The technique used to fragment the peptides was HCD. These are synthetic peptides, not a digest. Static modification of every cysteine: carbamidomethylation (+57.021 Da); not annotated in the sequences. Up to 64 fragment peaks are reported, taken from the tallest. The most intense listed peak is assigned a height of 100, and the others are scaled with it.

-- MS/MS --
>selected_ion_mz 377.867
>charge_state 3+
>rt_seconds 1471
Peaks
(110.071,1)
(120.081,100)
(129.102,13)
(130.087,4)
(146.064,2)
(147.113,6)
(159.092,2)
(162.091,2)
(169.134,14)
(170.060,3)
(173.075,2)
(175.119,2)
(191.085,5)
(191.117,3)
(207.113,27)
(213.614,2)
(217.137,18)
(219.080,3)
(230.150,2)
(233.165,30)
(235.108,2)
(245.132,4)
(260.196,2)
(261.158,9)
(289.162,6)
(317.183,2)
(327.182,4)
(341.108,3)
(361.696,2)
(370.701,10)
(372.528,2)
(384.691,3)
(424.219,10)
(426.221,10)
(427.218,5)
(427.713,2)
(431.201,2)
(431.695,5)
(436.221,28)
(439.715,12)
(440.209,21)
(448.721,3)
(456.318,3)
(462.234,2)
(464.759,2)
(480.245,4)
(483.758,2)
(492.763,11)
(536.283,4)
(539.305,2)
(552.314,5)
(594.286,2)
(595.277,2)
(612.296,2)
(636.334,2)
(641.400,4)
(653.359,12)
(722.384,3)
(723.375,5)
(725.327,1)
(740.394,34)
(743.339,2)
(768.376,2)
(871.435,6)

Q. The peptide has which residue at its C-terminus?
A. It is lysine (K).

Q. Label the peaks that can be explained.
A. y1 (147.113), y3 (424.219), y4 (552.314), y5 (653.359), y5^2 (327.182), y6 (740.394), y6^2 (370.701), y8^2 (492.763), b2 (261.158), b7 (871.435), b7^2 (436.221), y1-H2O (129.102), y1-NH3 (130.087), y5-NH3 (636.334), y6-H2O (722.384), y6-H2O^2 (361.696), y8-H2O^2 (483.758), b7-H2O^2 (427.218), b7-NH3^2 (427.713), a2 (233.165), int(MS-CO) (191.085), int(LM-CO) (217.137), int(MS) (219.080), int(TK) (230.150), int(LM) (245.132), int(STK) (317.183), int(STKY) (480.245), Imm-F (120.081)

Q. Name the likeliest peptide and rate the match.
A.
- FLMSTKYNK (near certain)

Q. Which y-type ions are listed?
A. y1, y3, y4, y5, y6 and y8.

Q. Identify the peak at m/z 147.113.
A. The m/z 147.113 peak is y1, meaning the last residue (K), charge 1+.

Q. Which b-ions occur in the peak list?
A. b2 and b7.

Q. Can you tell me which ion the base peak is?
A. The annotation at m/z 120.081 is Imm-F, which stands for the immonium ion of phenylalanine.